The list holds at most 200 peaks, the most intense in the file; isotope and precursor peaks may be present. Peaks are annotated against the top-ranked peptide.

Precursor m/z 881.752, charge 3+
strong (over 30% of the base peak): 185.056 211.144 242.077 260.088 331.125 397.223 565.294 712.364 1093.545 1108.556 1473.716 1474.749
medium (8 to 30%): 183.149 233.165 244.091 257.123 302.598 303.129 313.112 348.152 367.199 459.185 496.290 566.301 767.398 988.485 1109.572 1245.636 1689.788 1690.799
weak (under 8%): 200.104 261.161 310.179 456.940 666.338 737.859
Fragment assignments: internal PL-28 at 183.149, b_2-18 at 185.056, internal AQ at 200.104, internal PL at 211.144, b_3-18 at 242.077, internal GAQ at 257.123, b_3 at 260.088, a_4 at 303.129, y_2 at 310.179, b_4-18 at 313.112, b_4 at 331.125, y_3 at 367.199, internal PLW at 397.223, b_5 at 459.185, internal PLWV at 496.290, y_5 at 565.294, y_5 iso1 at 566.301, y_6 at 666.338, internal PLWVTD at 712.364, y_7 at 767.398, y_11 at 1108.556, y_12 at 1245.636, y_14 at 1473.716, y_16 at 1689.788, y_16 iso1 at 1690.799
Peptide call: DSGAQPLWVTDPMHGNGITTPTGYK
Assignment confidence: 99%
Modifications: none
Chemical formula: C116H175N31O38S
Bonds covered: 12 of 24
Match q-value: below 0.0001

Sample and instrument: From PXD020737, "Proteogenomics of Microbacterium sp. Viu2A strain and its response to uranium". Sample organism: Microbacterium sp. Conditions of this sample: strain: Viu2A. Digestion enzyme: trypsin. These spectra were measured on Q Exactive HF.